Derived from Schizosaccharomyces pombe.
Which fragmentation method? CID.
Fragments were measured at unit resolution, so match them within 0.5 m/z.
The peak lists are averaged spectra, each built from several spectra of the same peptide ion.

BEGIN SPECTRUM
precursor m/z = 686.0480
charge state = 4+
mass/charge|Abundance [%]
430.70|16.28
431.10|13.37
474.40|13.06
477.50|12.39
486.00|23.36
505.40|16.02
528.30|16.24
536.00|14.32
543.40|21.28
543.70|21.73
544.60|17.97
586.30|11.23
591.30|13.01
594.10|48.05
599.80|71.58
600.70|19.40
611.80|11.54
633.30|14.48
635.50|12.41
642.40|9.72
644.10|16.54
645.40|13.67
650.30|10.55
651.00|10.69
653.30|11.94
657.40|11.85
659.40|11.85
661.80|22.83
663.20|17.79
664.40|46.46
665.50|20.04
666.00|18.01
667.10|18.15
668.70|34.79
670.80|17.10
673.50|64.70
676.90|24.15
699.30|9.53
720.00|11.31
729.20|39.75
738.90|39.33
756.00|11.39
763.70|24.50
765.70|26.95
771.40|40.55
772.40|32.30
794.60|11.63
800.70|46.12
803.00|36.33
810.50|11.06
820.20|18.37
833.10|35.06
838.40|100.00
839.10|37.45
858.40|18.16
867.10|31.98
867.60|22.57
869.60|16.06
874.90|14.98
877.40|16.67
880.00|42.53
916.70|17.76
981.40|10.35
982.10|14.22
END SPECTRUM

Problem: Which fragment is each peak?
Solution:
ion	m/z
y4	528.30
y11(2+)	599.80
y12(2+) +E	664.40
y13(2+) +E	729.20
y15(2+) +EM(+15.99)	867.10
y16(2+) +V	916.70
y20(3+)	771.40
y21(3+) +S	800.70
y22(3+) +N	838.40
b9(2+)	505.40

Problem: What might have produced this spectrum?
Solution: NNNSVDHEVEM(+15.99)EEIDQGGTVSEHR, probability 0.99

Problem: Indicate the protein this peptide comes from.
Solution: E3 ubiquitin-protein ligase ptr1 (ptr1, O13834), residues 2336 to 2359.

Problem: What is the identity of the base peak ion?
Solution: m/z 838.40: y22(3+), the last 22 residues (NSVDHEVEMEEIDQGGTVSEHR), charge 3+.